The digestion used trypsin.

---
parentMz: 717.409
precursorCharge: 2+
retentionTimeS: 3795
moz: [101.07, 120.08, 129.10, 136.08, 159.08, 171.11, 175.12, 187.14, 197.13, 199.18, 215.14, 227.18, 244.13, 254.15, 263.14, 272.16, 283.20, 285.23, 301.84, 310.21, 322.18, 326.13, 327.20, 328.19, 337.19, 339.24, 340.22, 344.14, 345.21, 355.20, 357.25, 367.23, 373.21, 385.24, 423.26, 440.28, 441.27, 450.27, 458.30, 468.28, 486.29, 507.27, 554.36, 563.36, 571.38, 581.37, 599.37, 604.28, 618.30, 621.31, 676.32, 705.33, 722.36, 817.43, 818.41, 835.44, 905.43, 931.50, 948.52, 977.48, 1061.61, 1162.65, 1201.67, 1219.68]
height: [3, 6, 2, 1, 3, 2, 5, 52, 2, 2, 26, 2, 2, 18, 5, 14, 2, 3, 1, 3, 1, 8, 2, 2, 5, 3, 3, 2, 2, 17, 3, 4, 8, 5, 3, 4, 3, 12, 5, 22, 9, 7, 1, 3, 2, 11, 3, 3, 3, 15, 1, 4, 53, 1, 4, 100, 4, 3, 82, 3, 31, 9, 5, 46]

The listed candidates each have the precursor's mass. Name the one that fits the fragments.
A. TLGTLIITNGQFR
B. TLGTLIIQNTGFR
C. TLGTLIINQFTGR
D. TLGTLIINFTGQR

Answer A: TLGTLIITNGQFR.

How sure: almost certain, 99%
Peak labels: 101.07 = immonium Q | 120.08 = immonium F | 159.08 = int GT | 171.11 = int LG | 175.12 = y1 | 187.14 = a2 | 197.13 = b2-H2O | 199.18 = int LI-CO | 215.14 = b2 | 227.18 = int LI | 254.15 = b3-H2O | 272.16 = b3 | 322.18 = y2 | 345.21 = a4 | 355.20 = b4-H2O | 373.21 = b4 | 385.24 = int LGTL | 458.30 = a5 | 468.28 = b5-H2O | 486.29 = b5 | 507.27 = y4 | 571.38 = a6 | 581.37 = b6-H2O | 599.37 = b6 | 621.31 = y5 | 705.33 = y6-NH3 | 722.36 = y6 | 817.43 = y7-H2O | 818.41 = y7-NH3 | 835.44 = y7 | 931.50 = y8-NH3 | 948.52 = y8 | 1061.61 = y9 | 1162.65 = y10 | 1201.67 = y11-H2O | 1219.68 = y11